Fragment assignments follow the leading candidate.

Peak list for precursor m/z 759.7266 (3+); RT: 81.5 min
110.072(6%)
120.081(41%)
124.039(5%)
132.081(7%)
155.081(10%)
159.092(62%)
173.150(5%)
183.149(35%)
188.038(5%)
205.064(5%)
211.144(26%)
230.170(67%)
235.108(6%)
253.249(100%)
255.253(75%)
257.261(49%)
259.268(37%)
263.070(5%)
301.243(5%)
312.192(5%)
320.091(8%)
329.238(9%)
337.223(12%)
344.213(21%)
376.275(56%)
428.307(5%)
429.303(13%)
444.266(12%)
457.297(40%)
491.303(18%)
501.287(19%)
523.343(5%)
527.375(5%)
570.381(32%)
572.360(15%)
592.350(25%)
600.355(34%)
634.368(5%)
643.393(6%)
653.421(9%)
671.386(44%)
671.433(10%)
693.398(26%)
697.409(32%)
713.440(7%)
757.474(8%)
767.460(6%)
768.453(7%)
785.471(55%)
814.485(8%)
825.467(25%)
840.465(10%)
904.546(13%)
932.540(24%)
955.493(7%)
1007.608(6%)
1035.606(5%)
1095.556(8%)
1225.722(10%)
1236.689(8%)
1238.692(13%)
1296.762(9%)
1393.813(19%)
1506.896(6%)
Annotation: 376.275 y1, 491.303 y2, 592.350 y3, 693.398 y4, 840.465 y5, 955.493 y6, 344.213 b1, 457.297 b2, 570.381 b3, 671.433 b4, 785.471 b5, 932.540 b6, 1095.556 y8-CH4SO, 653.421 b4-H2O, 767.460 b5-H2O, 429.303 a2, 757.474 a5, 904.546 a6, 320.091 internal GM(ox)D, 120.081 F immonium, 159.092 W immonium, 230.170 cleaved tag
Ranked matches: {"(tmt)-NLLTNFWGM(ox)DFTTDK(tmt)": 0.99}
Modifications: a TMT 6/10/11-plex tag on the N-terminus, oxidation on M9 and a TMT 6/10/11-plex tag on K15
Molecular formula: C98[13C]8H159N21[15N]2O30S
Calculated monoisotopic mass: 2276.1553 Da
Mass error: +1.2 ppm
Explained intensity: 44%
Protein: Small ribosomal subunit protein eS1 (KIW84_046421, A0A9D5AY71)
Residues: 132-146
Neutral mass: 2276.158 Da

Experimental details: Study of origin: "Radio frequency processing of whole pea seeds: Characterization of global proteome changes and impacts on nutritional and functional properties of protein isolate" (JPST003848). The sample analysed here came from Lathyrus oleraceus subsp. oleraceus. Sample details: material: seed protein isolate. Protease for the digest: trypsin. Spectra were acquired on Q Exactive.